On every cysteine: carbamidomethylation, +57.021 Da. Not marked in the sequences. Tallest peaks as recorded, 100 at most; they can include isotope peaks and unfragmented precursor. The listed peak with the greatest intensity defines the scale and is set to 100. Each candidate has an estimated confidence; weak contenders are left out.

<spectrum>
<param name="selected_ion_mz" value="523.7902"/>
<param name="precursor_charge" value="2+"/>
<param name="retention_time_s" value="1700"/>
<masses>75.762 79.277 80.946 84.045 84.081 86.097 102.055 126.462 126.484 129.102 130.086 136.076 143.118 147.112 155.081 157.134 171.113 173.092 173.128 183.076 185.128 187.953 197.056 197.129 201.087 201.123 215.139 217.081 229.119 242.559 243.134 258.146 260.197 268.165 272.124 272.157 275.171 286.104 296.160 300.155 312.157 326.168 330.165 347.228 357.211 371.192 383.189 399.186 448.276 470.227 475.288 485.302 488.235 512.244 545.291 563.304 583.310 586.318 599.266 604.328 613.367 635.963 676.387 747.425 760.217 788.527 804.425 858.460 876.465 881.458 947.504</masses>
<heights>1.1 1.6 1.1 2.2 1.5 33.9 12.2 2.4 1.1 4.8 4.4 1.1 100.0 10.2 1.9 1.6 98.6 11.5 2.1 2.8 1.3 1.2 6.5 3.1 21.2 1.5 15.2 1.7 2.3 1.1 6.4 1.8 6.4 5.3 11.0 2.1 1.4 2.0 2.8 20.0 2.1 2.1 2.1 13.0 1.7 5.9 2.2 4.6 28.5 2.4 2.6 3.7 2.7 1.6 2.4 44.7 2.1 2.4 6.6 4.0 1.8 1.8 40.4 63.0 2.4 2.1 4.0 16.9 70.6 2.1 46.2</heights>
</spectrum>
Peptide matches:
* VAEAIDTSLK	99%
Theoretical neutral mass: 1045.5655 Da; Bond coverage: 9 of 9; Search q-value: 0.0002; From protein: NADP-dependent oxidoreductase domain-containing protein (SMACR_01090, A0A8S8ZGU4); Species: Sordaria macrospora; Specificity: one end was not made by the enzyme
Assignments:
* 84.045 = immonium E-H2O
* 84.081 = immonium K-NH3
* 86.097 = immonium L/I
* 102.055 = immonium E
* 129.102 = y1-H2O
* 130.086 = y1-NH3
* 143.118 = a2
* 147.112 = y1
* 157.134 = internal AI-CO
* 171.113 = b2
* 173.092 = internal AE-CO
* 173.128 = internal SL-CO
* 183.076 = internal AE-H2O
* 185.128 = internal AI
* 201.087 = internal AE
* 201.123 = internal SL
* 217.081 = internal DT
* 229.119 = internal ID
* 260.197 = y2
* 272.124 = internal AEA
* 272.157 = a3
* 300.155 = b3
* 312.157 = internal IDT-H2O
* 330.165 = internal IDT
* 347.228 = y3
* 371.192 = b4
* 448.276 = y4
* 545.291 = y5-H2O
* 563.304 = y5
* 676.387 = y6
* 747.425 = y7
* 858.460 = y8-H2O
* 876.465 = y8
* 947.504 = y9

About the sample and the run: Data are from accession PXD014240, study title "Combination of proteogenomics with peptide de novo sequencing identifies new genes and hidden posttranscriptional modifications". The material is from Sordaria macrospora. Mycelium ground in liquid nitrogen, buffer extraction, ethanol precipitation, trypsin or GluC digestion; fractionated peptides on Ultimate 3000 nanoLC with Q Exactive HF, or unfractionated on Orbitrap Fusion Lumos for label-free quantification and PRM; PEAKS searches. Sample details: strain: R19027 (wild type); genotype: wild type; genome: PRJNA391581; material: mycelium; time: 7 days; medium: BMM liquid medium; method: trypsin digestion, pH 8. The proteins were cleaved with trypsin.